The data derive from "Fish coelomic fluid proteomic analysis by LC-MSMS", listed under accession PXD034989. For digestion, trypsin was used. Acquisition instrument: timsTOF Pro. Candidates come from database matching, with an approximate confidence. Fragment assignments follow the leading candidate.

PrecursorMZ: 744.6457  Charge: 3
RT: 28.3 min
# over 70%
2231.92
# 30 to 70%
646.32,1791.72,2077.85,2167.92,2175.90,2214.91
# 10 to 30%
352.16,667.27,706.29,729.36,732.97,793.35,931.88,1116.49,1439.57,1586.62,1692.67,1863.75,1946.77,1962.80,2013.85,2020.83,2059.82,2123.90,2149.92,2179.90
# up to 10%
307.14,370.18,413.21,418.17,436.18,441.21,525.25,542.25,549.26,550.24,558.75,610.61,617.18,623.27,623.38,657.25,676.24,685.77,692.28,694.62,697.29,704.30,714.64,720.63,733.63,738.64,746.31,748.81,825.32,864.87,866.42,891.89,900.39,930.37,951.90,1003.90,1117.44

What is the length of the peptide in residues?
20 residues long.

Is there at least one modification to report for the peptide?
Yes, it carries carbamidomethylation on C8, oxidation on M15 and carbamidomethylation on C19.

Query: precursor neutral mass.
M = (m/z − 1.00728) × 3 = 2230.915 Da.

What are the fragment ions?
307.14 = y2, 436.18 = y3, 549.26 = y4, 646.32 = y5, 793.35 = y6, 1116.49 = y8, 558.75 = y8(2+), 623.27 = y9(2+), 1791.72 = y14, 931.88 = y15(2+), 2020.83 = y17, 2077.85 = y18, 370.18 = b5, 441.21 = b6, 542.25 = b7, 930.37 = b10, 1439.57 = b14, 1586.62 = b15, 418.17 = y3-18, 729.36 = y6-64, 866.42 = y7-64, 550.24 = y8-17(2+), 1946.77 = y16-17, 2013.85 = y18-64, 2059.82 = y18-18, 352.16 = b5-18, 738.64 = p-18(3+), 2231.92 = p

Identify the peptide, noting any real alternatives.
GPGGTATC[+57.0215]NNGEWHM[+15.9949]PIEC[+57.0215]K
ID confidence: near certain

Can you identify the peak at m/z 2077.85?
m/z 2077.85 is assigned as y18, that is, the last 18 residues (GGTATCNNGEWHMPIECK), charge 1+.

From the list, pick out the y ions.
y2, y3, y4, y5, y6, y8, y9, y14, y15, y17 and y18.